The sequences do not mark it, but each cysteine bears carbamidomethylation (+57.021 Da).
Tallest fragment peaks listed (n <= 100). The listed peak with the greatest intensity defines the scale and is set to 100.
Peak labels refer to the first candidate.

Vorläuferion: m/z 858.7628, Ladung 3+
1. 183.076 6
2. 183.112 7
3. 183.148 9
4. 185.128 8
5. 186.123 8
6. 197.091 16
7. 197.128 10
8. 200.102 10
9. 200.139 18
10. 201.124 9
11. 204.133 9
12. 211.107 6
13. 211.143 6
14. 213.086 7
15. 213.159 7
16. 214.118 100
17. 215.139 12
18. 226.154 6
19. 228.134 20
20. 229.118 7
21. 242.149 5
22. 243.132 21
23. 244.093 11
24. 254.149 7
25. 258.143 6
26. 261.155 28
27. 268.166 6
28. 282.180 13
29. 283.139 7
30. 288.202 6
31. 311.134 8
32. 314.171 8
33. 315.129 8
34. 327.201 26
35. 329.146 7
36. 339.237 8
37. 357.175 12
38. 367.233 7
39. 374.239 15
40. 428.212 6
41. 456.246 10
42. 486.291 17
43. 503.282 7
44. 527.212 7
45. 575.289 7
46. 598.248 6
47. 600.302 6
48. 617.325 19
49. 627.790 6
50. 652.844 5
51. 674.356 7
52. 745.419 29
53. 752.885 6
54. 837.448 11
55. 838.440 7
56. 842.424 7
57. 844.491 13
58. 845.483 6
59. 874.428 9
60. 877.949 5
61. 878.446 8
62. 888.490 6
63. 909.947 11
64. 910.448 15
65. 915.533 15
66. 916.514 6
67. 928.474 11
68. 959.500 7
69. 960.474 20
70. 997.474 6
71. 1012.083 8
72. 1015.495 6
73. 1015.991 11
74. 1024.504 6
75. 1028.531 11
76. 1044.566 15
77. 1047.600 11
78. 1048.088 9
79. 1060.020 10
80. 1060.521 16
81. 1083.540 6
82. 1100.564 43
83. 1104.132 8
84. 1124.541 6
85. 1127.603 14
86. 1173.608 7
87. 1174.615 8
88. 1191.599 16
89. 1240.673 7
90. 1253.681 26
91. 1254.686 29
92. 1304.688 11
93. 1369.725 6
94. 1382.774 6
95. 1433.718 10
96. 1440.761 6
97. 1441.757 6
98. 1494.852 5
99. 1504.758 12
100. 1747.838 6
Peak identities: y2 +GK 204.133; y3 +G 261.155; y4 +L 374.239; y5 +E 503.282; y6 +N 617.325; y7 +K 745.419; y8 +V 844.491; y9 +A 915.533; y10 +E 1044.566; y11 +M(+15.99) 1191.599; y12 +L 1304.688; y12++ 652.844; y13 +E 1433.718; y14 +A 1504.758; y14++ 752.885; y16 +NE 1747.838; y16++ 874.428; y17++ +A 909.947; y18++ +T 960.474; y19++ +Q 1024.504; y20++ +A 1060.020; y21++ +E 1124.541; b2 +VN 214.118; b3 +L 327.201; b4 +E 456.246; y6-NH3 600.302; y11-CH4SO 1127.603; y13-CH4SO 1369.725; y14-CH4SO 1440.761; y16-CH4SO++ 842.424; y17-CH4SO++ 877.949; y18-CH4SO++ 928.474; y19-H2O++ 1015.495; y19-NH3++ 1015.991; b2-NH3 197.091; a2 186.123; internal AQ 200.102; internal NL-CO 200.139; internal LE-CO 215.139; internal NL 228.134; internal LE 243.132; internal NE 244.093; internal EAQ-H2O 311.134; internal LEA 314.171; internal ANE 315.129; internal EAQ 329.146; internal NLE 357.175; internal NLEA 428.212; y17-CH4SO++ 13C 878.446; y17++ 13C 910.448; y20++ 13C 1060.521; y14-CH4SO 13C 1441.757
Peptide call: VNLEAQTANEAELM(+15.99)EAVKNELGGK
Probability correct: 0.99
Elemental formula: C107H180N30O41S
Precursor mass error: +0.9 ppm
Share of listed intensity explained: 62%
Bond coverage: 20 of 23
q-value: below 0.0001
Protein: CHORD domain-containing protein (PTTT1_LOCUS38897, A0A8J9TTU7)
Position in protein: 262-285

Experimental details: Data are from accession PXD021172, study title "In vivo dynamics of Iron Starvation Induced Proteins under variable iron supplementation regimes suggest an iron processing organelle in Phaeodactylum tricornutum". Source organism: Phaeodactylum tricornutum. Sample details: material: cells. Peptides were produced with trypsin as the protease. The instrument in this experiment was Q Exactive Plus.